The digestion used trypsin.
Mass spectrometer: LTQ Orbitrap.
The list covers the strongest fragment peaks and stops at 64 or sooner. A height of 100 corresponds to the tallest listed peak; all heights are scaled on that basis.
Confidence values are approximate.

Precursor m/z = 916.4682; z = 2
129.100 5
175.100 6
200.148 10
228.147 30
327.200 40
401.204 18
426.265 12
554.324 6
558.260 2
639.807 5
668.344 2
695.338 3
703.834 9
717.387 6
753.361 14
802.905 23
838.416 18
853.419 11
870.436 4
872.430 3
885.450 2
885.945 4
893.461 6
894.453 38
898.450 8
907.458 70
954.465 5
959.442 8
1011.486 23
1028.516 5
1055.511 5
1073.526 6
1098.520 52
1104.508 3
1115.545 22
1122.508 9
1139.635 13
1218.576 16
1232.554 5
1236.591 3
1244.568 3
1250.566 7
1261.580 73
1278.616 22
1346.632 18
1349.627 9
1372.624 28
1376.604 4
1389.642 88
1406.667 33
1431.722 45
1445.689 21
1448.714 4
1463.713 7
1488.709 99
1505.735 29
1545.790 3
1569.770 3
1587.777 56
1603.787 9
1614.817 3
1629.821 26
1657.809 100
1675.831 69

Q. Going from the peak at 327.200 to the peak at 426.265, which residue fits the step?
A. Peak-to-peak difference 99.065; matches valine (V), residue mass 99.068.

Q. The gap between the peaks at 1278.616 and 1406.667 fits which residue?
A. Subtraction gives 128.051, which matches the residue mass of glutamine (Q) (128.059).

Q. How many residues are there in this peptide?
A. Its length is 16 residues.

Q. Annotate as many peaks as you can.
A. y7 = 870.436, y9 +GT = 1028.516, y10 +S = 1115.545, y11 +Y = 1278.616, y11(2+) = 639.807, y12 +Q = 1406.667, y12(2+) = 703.834, y13 +V = 1505.735, y13(2+) = 753.361, y14(2+) +V = 802.905, y15 +A = 1675.831, y15(2+) = 838.416, b3 +(+57.02)-VAV = 327.200, b4 +V = 426.265, b5 +Q = 554.324, b6 +Y = 717.387, b13 = 1431.722, b15 +PE = 1657.809, y5-NH3 = 668.344, y7-NH3 = 853.419, y8-NH3 = 954.465, y9-NH3 = 1011.486, y10-NH3 = 1098.520, y11-NH3 = 1261.580, y12-NH3 = 1389.642, y13-NH3 = 1488.709, y14-NH3 = 1587.777, a1 = 129.100, a15 = 1629.821, p-H2O(2+) = 907.458

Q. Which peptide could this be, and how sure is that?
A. (+57.02)-VAVVQYSGTGQQRPER (confidence 0.85)